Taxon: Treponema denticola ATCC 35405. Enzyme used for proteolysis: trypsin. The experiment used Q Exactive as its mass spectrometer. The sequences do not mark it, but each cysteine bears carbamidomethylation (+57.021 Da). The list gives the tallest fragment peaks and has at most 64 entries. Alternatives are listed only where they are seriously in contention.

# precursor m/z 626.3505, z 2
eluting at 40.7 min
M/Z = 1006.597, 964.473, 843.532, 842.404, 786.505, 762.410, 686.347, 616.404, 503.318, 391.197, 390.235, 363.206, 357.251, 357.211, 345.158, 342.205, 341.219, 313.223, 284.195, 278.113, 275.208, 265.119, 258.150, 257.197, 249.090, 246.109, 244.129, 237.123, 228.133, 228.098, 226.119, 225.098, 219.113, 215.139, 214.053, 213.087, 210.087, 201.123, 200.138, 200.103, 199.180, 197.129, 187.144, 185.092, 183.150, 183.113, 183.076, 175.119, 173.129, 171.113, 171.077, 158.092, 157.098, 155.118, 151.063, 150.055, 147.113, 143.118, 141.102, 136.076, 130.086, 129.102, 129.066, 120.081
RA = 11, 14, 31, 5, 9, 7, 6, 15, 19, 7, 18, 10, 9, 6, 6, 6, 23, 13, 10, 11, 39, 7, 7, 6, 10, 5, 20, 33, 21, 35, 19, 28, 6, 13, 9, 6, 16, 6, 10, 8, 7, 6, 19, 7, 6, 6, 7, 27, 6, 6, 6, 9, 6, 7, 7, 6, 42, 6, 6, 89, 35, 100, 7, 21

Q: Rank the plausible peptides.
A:
* GSTYGGIIIDKK	very high

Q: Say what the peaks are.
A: y1-H2O = 129.102 | immonium Y = 136.076 | y1 = 147.113 | y2 = 275.208 | b3-H2O = 228.098 | y1-NH3 = 130.086 | y8 = 843.532 | int. GGII = 341.219 | int. GGI = 228.133 | y4 = 503.318 | y3 = 390.235 | y5 = 616.404 | int. YGG = 278.113 | y9 = 1006.597 | int. GII = 284.195 | y7 = 786.505 | int. YGGI = 391.197 | int. IID = 342.205 | y2-H2O = 257.197 | int. IDK = 357.211 | b3 = 246.109